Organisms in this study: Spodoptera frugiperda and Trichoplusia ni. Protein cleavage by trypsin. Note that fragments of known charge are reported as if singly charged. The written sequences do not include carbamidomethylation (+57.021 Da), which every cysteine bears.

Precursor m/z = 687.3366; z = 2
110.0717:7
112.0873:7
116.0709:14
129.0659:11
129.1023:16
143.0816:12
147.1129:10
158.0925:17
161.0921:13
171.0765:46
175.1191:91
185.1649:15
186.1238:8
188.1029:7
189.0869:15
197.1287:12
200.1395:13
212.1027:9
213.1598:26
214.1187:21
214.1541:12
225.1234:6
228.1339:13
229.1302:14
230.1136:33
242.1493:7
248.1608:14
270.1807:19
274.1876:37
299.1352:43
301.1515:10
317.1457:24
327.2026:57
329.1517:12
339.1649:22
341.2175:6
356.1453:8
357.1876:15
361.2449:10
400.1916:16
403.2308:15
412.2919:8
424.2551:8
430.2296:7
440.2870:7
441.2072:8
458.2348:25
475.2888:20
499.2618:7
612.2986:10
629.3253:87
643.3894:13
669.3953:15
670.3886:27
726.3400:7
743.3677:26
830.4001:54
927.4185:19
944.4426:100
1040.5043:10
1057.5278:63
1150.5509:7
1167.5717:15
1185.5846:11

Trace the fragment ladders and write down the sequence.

From precursor m/z 687.3366 and charge 2+, the neutral mass comes to 1372.659 Da.

y-ion series, C-terminus onward, starting at 19.018 (water plus a proton):
y1 175.1191: +156.1013 = R
y2 274.1876: +99.0685 = V
y3 403.2308: +129.0432 = E
y5 629.3253: +226.0945 = a gap that fits E + P (order open)
y6 743.3677: +114.0424 = N
y7 830.4001: +87.0324 = S
y8 944.4426: +114.0425 = N
y9 1057.5278: +113.0852 = L/I
y10 1185.5846: +128.0568 = Q
The last y ion falls 188.08 short of MH+, which corresponds to a gap that fits G + M, or S + T (order open)

b series, read from the N-terminus, starting from a proton (1.007):
b2 189.0869: +188.0796 = a gap that fits G + M, or S + T (order open)
b3 317.1457: +128.0588 = Q
b4 430.2296: +113.0839 = L/I

Partial sequence: <188.0796>QLNSN<226.0945>EVR. Each L may be isoleucine.

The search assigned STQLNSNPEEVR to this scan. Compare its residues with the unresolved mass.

Gap 188.0796 -> ST (188.080)
Gap 226.0945 -> PE (226.095)
Peptide mass: 1372.658 Da (calculated).

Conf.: 0.99
Assigned peaks: 112.09 is imm(R-17); 158.09 is y1-17; 161.09 is a2; 171.08 is b2-18; 175.12 is y1; 189.09 is b2; 200.14 is int(LN-28); 212.10 is int(NP); 214.15 is int(QL-28); 228.13 is int(LN); 230.11 is int(TQ); 242.15 is int(QL); 274.19 is y2; 299.14 is b3-18; 317.15 is b3; 356.15 is int(PEE); 403.23 is y3; 430.23 is b4; 612.30 is y5-17; 629.33 is y5; 726.34 is y6-17; 743.37 is y6; 830.40 is y7; 927.42 is y8-17; 944.44 is y8; 1040.50 is y9-17; 1057.53 is y9; 1167.57 is y10-18; 1185.58 is y10